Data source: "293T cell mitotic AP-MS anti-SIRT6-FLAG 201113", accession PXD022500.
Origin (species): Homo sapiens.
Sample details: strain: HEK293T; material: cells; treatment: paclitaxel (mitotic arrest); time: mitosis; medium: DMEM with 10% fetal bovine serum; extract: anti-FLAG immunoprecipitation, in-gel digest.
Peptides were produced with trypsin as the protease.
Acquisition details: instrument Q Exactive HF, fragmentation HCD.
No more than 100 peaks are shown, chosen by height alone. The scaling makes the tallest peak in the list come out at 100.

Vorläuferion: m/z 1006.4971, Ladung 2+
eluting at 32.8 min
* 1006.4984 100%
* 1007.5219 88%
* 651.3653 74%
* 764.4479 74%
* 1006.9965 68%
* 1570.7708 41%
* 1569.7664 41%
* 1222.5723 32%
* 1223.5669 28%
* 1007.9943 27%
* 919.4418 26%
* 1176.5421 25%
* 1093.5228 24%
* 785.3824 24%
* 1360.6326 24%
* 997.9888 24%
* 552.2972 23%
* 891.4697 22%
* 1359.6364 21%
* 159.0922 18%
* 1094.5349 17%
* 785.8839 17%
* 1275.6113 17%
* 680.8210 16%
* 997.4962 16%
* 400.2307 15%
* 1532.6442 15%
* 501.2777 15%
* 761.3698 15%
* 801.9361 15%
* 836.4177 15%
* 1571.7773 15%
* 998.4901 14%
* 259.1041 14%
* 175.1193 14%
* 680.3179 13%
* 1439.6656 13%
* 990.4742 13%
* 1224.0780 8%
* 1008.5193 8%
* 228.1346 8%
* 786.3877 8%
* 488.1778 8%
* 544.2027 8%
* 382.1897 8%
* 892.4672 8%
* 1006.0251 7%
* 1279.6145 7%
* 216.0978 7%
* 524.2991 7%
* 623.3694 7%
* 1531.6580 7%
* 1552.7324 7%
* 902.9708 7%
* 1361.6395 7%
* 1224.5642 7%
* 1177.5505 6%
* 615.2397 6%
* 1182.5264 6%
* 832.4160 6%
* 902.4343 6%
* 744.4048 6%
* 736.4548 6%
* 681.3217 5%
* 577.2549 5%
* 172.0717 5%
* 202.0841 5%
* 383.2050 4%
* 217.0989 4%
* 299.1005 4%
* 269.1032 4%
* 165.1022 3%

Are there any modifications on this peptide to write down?
The answer is no.

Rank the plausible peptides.
GGLNTPLHESDFSGVTPQR
How sure: firm, 99%

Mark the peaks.
| m/z | ion |
|---|---|
| 175.1193 | y1 |
| 400.2307 | y3 |
| 501.2777 | y4 |
| 744.4048 | y7 |
| 891.4697 | y8 |
| 1093.5228 | y10 |
| 1222.5723 | y11 |
| 1359.6364 | y12 |
| 680.3179 | y12++ |
| 1569.7664 | y14 |
| 785.3824 | y14++ |
| 228.1346 | b3 |
| 919.4418 | b18++ |
| 383.2050 | y3-NH3 |
| 1552.7324 | y14-NH3 |
| 902.4343 | b9-NH3 |
| 997.4962 | prec-H2O++ |
| 997.9888 | prec-NH3++ |
| 1006.4984 | prec++ |
| 680.8210 | y12++ M+1 |
| 681.3217 | y12++ M+2 |
| 785.8839 | y14++ M+1 |
| 786.3877 | y14++ M+2 |
| 892.4672 | y8 M+1 |
| 998.4901 | prec-NH3++ M+1 |
| 1006.9965 | prec++ M+1 |
| 1094.5349 | y10 M+1 |
| 1223.5669 | y11 M+1 |
| 1224.5642 | y11 M+2 |
| 1360.6326 | y12 M+1 |
| 1361.6395 | y12 M+2 |
| 1570.7708 | y14 M+1 |
| 1571.7773 | y14 M+2 |